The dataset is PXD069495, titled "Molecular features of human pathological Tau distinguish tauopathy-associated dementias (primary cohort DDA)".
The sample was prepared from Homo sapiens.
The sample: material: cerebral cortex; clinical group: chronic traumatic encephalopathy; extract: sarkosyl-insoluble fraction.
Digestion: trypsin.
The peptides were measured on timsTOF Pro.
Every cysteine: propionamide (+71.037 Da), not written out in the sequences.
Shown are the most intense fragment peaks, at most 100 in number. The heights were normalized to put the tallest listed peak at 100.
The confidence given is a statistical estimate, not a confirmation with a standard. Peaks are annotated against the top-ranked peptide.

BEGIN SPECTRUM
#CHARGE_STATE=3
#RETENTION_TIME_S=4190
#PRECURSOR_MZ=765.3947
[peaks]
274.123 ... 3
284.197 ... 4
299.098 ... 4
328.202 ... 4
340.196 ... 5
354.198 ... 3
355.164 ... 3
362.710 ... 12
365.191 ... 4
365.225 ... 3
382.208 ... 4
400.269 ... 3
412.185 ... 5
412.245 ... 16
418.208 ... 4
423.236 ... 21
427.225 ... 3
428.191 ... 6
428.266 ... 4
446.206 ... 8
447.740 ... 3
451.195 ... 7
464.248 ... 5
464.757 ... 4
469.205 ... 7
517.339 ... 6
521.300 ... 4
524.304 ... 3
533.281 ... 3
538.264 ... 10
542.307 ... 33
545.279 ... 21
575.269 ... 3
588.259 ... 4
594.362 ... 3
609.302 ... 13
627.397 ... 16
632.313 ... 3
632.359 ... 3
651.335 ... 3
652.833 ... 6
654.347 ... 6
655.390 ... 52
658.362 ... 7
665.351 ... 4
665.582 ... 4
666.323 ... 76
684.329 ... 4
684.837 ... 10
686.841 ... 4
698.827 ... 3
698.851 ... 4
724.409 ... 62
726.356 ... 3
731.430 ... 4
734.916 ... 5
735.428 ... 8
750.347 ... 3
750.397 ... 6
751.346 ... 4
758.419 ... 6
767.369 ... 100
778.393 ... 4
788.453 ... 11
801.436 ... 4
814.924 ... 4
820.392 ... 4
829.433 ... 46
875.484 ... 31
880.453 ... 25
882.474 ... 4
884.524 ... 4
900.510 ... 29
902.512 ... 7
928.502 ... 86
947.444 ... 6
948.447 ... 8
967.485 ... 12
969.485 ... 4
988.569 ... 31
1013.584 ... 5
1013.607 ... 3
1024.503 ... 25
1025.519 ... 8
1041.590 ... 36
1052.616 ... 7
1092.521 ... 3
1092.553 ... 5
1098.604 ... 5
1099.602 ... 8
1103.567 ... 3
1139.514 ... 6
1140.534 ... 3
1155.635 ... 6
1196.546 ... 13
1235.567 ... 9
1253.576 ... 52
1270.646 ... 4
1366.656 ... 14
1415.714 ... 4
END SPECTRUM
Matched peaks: y3 +TFR = 423.236, y4 +D = 538.264, y5 +A = 609.302, y6 +G = 666.323, y7 +T = 767.369, y8 +L = 880.453, y9 +S = 967.485, y10 +G = 1024.503, y11 +D = 1139.514, y12 +G = 1196.546, y13 +G = 1253.576, y14 +I = 1366.656, y16²⁺ +CV = 820.392, b4 = 428.266, b5 +N = 542.307, b6 +L = 655.390, b6²⁺ = 328.202, b7 +C = 829.433, b8 +V = 928.502, b8²⁺ = 464.757, b9 +I = 1041.590, b9²⁺ = 521.300, b10 +G = 1098.604, b11 +G = 1155.635, b12 +D = 1270.646, b16²⁺ = 814.924, y7-NH3 = 750.347, y13-H2O = 1235.567, b5-H2O = 524.304, b14-H2O²⁺ = 698.851, a4 = 400.269, a6 = 627.397, a7 = 801.436, a8 = 900.510, internal CV = 274.123
Match: RGITNLCVIGGDGSLTGADTFR
Estimated confidence: 99%
Theoretical neutral mass: 2293.1485 Da
Bonds covered: 16 of 21
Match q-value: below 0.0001
Taxon: Homo sapiens